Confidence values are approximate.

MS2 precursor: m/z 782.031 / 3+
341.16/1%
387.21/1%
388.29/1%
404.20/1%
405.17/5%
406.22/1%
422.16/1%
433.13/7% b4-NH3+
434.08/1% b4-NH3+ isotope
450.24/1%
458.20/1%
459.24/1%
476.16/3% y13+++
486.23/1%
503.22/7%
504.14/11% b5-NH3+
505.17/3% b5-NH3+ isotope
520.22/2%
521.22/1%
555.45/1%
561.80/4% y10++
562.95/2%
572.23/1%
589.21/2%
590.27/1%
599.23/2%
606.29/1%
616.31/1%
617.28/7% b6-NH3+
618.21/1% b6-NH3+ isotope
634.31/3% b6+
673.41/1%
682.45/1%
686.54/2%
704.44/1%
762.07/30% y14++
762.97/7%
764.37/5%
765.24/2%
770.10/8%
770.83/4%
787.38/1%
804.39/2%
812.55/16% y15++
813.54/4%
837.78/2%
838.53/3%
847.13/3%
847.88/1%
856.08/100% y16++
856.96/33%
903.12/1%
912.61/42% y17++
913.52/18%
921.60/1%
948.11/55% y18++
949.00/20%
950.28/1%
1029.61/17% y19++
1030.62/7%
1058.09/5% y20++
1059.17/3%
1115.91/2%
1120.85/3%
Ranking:
  NN(+0.98)GYAISTPTSDQYRGDGIASR, 0.95
Mods: deamidation on N2 | Calculated mass: 2343.0727 Da | Backbone bonds with an ion: 9 of 21 | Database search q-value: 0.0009 | Observed mass: 2343.071 Da | Order taken from the database: N1-N2, T10-D12, Q13-R22

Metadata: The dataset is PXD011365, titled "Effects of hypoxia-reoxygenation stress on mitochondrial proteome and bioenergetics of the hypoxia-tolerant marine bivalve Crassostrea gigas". This one is from Magallana gigas. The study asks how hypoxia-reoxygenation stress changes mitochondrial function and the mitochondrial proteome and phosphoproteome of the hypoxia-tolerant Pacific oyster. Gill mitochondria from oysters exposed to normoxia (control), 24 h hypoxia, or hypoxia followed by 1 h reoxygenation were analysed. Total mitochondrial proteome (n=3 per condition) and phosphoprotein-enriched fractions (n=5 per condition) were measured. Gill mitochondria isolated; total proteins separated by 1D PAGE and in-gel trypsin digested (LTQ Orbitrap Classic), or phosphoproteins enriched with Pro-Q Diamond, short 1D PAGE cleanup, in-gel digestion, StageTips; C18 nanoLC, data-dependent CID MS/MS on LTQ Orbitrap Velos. The sample: material: gill mitochondria; extract: phosphoprotein-enriched mitochondrial proteins. The sample was digested using trypsin. The technique used to fragment the peptides was CID. The fragment scans are low resolution (about ±0.5 m/z).